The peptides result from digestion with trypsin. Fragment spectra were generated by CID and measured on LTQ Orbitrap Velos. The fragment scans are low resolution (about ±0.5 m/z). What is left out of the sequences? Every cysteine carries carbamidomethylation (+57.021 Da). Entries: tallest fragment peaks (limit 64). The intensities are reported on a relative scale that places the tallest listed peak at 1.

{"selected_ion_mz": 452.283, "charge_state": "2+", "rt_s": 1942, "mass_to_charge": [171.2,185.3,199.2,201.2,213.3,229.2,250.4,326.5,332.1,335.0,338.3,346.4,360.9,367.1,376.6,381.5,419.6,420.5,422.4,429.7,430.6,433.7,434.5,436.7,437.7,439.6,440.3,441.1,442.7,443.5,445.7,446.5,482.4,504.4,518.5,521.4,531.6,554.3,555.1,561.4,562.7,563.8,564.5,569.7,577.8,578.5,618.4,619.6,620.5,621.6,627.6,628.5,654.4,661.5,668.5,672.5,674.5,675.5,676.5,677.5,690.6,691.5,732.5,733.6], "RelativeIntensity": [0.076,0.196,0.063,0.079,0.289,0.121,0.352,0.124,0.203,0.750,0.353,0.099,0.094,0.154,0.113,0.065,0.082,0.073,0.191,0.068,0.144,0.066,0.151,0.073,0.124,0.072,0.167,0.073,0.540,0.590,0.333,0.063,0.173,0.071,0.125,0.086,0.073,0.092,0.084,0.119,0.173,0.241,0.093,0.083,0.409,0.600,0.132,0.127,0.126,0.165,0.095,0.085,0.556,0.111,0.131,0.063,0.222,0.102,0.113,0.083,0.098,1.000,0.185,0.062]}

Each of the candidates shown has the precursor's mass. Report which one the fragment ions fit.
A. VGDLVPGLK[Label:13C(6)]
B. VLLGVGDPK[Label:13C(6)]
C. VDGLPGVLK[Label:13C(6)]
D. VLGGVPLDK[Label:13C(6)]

B fits best. Count of matched b and y ions: 1 for A, 10 for B, 2 for C and 5 for D.

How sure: very high
Annotation: 691.5 -> y7+; 578.5 -> y6+; 443.5 -> prec-H2O++; 654.4 -> b7+; 250.4 -> y2+; 213.3 -> b2+; 185.3 -> a2+; 422.4 -> y4+; 482.4 -> b5+; 326.5 -> b3+; 561.4 -> y6-NH3+; 346.4 -> y7++; 521.4 -> y5+; 504.4 -> y5-NH3+